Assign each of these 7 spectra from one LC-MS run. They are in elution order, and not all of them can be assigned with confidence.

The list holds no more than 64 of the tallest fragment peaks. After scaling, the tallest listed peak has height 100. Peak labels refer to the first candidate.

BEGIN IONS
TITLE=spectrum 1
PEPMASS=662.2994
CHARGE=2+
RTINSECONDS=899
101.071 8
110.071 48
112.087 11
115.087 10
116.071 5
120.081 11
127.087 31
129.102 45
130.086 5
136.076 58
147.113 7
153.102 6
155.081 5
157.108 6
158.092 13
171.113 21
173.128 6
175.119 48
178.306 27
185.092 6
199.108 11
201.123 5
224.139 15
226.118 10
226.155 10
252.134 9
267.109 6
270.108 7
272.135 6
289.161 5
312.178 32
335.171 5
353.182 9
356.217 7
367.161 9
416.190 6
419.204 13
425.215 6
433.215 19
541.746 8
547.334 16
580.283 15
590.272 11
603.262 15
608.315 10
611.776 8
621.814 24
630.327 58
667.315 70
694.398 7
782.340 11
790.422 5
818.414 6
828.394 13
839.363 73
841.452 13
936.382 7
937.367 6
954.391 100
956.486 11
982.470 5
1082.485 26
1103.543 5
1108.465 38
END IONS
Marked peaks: R-NH3 immonium 112.087 | F immonium 120.081 | y1-H2O 157.108 | y1-NH3 158.092 | y1 175.119 | y3-NH3 272.135 | y3 289.161 | b3-NH3 353.182 | y5-NH3 416.190 | y5 433.215 | y11++ 541.746 | y6 580.283 | y12++ 590.272 | y7 667.315 | y8 782.340 | y9 839.363 | y10-H2O 936.382 | y10-NH3 937.367 | y10 954.391 | y11 1082.485
Proposed sequence: (+43.01)-TPKDGDSFGSGGR (fairly high)
Modifications: carbamylation on the N-terminus
Molecular formula: C53H82N18O22
Intensity explained: 41%
Protein: RanBP2-type domain-containing protein (O3P69_004915, A0AAW0UFL2)
Species: Scylla paramamosain
Stretches of unproven order: G9-S10

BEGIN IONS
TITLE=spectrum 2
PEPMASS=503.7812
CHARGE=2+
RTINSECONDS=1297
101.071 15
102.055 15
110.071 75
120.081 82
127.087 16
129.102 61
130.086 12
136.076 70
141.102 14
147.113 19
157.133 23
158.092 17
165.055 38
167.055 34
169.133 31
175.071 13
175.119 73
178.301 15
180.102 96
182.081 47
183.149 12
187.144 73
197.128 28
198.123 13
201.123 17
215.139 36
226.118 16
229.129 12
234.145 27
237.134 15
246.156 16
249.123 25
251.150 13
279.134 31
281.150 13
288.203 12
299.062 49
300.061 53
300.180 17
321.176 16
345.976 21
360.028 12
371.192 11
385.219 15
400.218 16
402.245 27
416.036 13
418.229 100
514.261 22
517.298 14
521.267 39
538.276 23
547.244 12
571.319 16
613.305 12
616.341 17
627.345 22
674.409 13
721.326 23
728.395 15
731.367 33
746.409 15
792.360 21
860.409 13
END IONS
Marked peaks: a2 101.071 | E immonium 102.055 | Y immonium 136.076 | y1 182.081 | b5-NH3++ 249.123 | y2 281.150 | b4 385.219 | b5 514.261 | b6 627.345
Proposed sequence: AGKQEIVVY (fairly high)
Modifications: none
Molecular formula: C46H75N11O14
Intensity explained: 14%
Protein: Uncharacterized protein (O3P69_014128, A0AAW0SFY0)
Species: Scylla paramamosain
Stretches of unproven order: A1-Q4

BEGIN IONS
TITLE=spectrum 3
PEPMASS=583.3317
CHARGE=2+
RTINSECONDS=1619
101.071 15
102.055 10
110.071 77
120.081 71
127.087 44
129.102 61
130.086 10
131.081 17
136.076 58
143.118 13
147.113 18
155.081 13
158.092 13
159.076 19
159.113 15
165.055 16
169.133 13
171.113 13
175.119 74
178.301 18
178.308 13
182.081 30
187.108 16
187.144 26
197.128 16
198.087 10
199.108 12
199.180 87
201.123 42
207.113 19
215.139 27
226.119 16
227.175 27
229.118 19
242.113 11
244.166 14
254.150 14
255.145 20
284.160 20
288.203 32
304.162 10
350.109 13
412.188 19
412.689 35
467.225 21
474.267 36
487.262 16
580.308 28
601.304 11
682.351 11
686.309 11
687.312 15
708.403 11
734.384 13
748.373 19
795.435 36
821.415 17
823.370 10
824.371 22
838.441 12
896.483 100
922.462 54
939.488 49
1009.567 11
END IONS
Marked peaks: E immonium 102.055 | Y immonium 136.076 | y1-NH3 158.092 | y1 175.119 | a2 199.180 | b2 227.175 | y2 304.162 | y3 467.225 | y4 580.308 | y5-NH3 734.384 | y6-NH3 821.415 | y6 838.441 | y7-NH3 922.462 | y7 939.488
Proposed sequence: IITSK(+43.01)LYER (low); or (+43.01)-IITSKLYER (very low)

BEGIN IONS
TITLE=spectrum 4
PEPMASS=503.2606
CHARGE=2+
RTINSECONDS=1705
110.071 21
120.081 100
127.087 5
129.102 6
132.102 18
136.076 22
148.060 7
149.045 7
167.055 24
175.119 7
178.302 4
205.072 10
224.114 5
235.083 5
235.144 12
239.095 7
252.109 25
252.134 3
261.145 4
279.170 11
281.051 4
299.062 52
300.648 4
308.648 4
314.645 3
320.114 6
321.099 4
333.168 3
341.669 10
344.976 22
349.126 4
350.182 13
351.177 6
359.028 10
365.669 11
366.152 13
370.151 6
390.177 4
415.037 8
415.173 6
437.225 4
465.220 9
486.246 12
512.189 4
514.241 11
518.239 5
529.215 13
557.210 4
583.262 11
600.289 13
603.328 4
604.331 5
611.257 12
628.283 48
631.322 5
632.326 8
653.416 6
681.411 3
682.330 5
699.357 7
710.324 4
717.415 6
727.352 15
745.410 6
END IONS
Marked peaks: H immonium 110.071 | F immonium 120.081 | y1 132.102 | Y immonium 136.076 | a2 235.144 | y2 279.170 | b5++ 314.645 | internal HNV 351.177 | internal NHN 366.152 | internal YNH 415.173 | internal NHNV 465.220 | a4 486.246 | b4 514.241 | internal YNHN 529.215 | a5 600.289 | b5-NH3 611.257 | b5 628.283 | a6 699.357 | b6-NH3 710.324 | b6 727.352
Proposed sequence: VYNHNVFL (low); or VYNHNVFI (low)

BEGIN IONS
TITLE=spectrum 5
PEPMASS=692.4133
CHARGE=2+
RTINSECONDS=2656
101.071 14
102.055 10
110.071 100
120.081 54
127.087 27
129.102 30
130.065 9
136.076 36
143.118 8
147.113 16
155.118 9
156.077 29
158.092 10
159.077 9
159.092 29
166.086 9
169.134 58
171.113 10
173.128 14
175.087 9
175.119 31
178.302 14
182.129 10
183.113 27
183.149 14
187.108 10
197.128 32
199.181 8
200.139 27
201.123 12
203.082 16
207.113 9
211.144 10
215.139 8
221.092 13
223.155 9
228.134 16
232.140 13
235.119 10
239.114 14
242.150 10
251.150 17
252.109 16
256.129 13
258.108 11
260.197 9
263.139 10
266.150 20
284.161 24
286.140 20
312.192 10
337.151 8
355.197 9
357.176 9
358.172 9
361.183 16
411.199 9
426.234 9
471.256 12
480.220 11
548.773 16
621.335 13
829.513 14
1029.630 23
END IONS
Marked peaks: y1-H2O 129.102 | y1 147.113 | b2 159.077 | a3 228.134 | b3 256.129 | y2 260.197 | b4 355.197 | y8 829.513 | y10 1029.630
Proposed sequence: SAPVSITAANIVLK (fairly high)
Modifications: none
Molecular formula: C62H110N16O19
Intensity explained: 12%
Protein: Signal peptidase complex subunit 3 (O3P69_018832, A0AAW0SSY1)
Species: Scylla paramamosain
Stretches of unproven order: S1-A2, S5-I6, T7-V12

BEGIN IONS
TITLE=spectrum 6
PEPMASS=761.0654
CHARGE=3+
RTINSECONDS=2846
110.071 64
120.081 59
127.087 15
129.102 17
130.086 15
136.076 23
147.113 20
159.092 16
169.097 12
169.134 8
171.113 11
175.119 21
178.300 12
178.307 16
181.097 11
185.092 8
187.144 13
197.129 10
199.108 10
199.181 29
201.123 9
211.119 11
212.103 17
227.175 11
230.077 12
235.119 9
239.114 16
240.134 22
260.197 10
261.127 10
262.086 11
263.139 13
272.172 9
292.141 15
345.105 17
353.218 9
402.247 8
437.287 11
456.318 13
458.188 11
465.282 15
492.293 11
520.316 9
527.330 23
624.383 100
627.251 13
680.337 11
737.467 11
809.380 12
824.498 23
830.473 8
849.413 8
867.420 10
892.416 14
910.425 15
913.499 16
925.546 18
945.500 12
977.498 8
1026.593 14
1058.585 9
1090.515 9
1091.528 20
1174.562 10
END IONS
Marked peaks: H immonium 110.071 | F immonium 120.081 | internal PAA 240.134 | y2 272.172 | b2-NH3 292.141 | internal IPAA 353.218 | y5 527.330 | y6 624.383 | b5 680.337 | y7 737.467 | b6 809.380 | y8 824.498 | b7-H2O 892.416 | b7 910.425 | y9 925.546 | y10 1026.593 | b9-H2O 1090.515
Proposed sequence: K(+43.01)HEELETPTFTTSIPAAIRP (medium)

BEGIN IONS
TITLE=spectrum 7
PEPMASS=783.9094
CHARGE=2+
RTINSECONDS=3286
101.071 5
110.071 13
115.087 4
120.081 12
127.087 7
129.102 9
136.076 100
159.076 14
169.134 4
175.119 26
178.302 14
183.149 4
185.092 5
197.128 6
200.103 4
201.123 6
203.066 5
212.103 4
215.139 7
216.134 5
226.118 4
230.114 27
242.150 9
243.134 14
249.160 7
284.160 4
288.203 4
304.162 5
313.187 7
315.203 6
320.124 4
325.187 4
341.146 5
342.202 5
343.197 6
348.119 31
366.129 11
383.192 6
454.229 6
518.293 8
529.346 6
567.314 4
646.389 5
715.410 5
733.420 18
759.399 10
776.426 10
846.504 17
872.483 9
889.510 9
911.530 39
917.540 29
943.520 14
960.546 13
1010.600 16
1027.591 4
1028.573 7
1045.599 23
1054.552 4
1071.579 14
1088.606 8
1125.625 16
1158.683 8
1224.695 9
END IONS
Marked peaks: none
Proposed sequence: unidentified

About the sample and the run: In terms of species, the sample is from Scylla paramamosain. The digestion used trypsin. The mass spectrometer used was Orbitrap Fusion Lumos, with HCD as the fragmentation method.